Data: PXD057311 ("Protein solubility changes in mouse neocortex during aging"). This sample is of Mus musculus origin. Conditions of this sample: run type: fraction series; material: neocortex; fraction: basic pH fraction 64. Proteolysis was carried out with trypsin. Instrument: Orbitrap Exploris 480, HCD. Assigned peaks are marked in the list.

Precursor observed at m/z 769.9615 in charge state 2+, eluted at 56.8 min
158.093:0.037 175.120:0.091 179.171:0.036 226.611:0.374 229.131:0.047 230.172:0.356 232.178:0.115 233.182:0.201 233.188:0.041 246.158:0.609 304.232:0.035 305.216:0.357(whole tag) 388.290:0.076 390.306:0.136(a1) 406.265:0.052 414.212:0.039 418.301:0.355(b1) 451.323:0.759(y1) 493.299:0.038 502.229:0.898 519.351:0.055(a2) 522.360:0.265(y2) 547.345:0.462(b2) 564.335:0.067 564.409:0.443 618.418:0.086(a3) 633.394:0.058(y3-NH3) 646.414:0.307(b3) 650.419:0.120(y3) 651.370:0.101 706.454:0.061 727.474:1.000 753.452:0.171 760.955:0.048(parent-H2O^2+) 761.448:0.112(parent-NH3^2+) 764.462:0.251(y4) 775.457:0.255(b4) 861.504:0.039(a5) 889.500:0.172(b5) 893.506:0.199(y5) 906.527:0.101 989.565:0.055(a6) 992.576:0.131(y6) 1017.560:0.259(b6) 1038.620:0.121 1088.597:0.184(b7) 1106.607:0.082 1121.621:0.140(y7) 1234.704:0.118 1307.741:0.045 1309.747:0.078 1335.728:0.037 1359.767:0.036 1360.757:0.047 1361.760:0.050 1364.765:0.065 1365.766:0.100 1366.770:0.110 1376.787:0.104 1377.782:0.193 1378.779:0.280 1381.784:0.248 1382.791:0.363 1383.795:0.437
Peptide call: [TMTpro]-LEVENQAK[TMTpro]
Assignment confidence: 0.99
Other contenders: none
Mods: a TMTpro tag on the N-terminus and a TMTpro tag on K8
Formula: C55[13C]14H117N13[15N]4O21
Calculated monoisotopic mass: 1537.8961 Da
Share of listed intensity explained: 39%
Cleavages seen: 7 of 7
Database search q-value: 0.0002
Protein: Conserved oligomeric Golgi complex subunit 5 (Cog5, Q8C0L8)
Position in protein: 206-213
Species: Mus musculus